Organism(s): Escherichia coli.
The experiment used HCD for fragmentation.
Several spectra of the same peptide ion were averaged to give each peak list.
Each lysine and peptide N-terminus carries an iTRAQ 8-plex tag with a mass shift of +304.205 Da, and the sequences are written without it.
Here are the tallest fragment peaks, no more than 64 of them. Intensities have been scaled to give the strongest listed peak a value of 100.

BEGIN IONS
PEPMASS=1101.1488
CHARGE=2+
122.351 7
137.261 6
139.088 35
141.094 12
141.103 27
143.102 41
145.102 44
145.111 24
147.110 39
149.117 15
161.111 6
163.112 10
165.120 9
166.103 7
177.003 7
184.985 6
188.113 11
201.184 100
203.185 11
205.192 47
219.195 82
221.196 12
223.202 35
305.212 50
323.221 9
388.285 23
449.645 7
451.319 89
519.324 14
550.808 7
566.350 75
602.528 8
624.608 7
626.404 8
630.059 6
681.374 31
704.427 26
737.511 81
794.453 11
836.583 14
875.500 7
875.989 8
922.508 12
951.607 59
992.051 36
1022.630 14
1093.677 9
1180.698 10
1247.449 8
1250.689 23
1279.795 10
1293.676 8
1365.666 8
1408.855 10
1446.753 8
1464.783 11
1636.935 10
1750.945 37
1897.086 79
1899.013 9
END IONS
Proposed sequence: KVDAASVQLDDK (0.99)
Formula: C75[13C]21H165N24[15N]3O30
Intensity explained: 40%
Backbone bonds with an ion: 11 of 11
Protein match: Uncharacterized protein YgiM (ygiM, P0ADT8)
Stretches of unproven order: none
Assigned peaks:
mz,ion
451.319,y1
737.511,b1
566.350,y2
951.607,b3
305.212,tag ion
1750.945,b11
681.374,y3
704.427,b8^2+
1250.689,y9
1022.630,b4
836.583,b2
922.508,y5
1464.783,y11
794.453,y4
1279.795,b7
1180.698,b6
1093.677,b5
1446.753,y11-18
875.989,b11^2+